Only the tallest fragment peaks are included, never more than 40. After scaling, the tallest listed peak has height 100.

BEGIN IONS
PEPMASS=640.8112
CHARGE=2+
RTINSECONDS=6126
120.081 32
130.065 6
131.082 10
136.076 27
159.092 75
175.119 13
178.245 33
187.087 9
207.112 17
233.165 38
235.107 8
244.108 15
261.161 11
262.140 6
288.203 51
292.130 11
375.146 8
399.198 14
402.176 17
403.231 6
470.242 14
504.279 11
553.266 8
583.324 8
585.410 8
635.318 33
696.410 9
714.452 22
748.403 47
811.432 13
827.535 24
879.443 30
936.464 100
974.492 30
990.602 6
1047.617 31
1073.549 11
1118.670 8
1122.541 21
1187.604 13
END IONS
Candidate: SAWGMLMTDLR
Certainty: 99%
Modifications: none
Monoisotopic mass: 1279.6053 Da
Error: +2.0 ppm
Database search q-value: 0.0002
Observed mass: 1279.608 Da
Cleavage: one end was not made by the enzyme
Identified fragments: 936.464 = y8, 159.092 = immonium W, 288.203 = y2, 748.403 = y6, 635.318 = y5, 879.443 = y7, 1122.541 = y9, 402.176 = b4, 244.108 = internal-WG, 175.119 = y1, 504.279 = y4, 131.082 = a2, 553.266 = y9-NH3^2, 375.146 = internal-WGM, 403.231 = y3

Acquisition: Origin (species): Moorella thermoacetica ATCC 39073. Sample details: strain: ATCC 39073. The peptides come from proteins digested with trypsin. These are HCD spectra acquired on Orbitrap Fusion Lumos.